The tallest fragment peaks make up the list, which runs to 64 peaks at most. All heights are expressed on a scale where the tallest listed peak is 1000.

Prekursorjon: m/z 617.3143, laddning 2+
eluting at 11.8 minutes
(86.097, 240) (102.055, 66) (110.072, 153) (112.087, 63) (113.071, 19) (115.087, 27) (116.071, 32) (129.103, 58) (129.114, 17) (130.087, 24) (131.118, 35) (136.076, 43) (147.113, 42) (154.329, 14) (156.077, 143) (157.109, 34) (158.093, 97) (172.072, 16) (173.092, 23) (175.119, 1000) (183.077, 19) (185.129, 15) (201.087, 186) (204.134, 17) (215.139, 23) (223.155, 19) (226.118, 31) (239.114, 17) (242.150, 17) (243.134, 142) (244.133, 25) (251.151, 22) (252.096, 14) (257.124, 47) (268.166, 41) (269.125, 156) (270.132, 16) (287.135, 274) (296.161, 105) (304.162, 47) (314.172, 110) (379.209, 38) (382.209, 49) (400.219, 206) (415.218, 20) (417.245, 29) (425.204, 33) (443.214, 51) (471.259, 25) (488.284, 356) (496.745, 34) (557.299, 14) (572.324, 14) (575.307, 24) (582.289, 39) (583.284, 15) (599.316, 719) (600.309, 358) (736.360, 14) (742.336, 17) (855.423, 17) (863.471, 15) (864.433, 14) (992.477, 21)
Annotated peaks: 86.097 is imm. L/I | 102.055 is imm. E | 110.072 is imm. H | 156.077 is y_1 | 239.114 is y_2-H2O | 242.150 is b_2 | 257.124 is y_2 | 379.209 is b_3 | 496.745 is y_8^2+ | 742.336 is y_6 | 855.423 is y_7 | 992.477 is y_8
Call: LQHLENELTH
Certainty: likely
Lower-ranked matches: none close

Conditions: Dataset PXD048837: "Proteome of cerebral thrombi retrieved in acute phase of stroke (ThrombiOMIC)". Organism of origin: Homo sapiens. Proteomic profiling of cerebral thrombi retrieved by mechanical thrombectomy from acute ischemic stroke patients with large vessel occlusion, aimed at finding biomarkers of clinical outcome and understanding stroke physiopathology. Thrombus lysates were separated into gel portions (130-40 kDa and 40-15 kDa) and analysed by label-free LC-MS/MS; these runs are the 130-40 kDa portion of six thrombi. Digestion: trypsin. Precursors were fragmented using HCD; instrument: Q Exactive.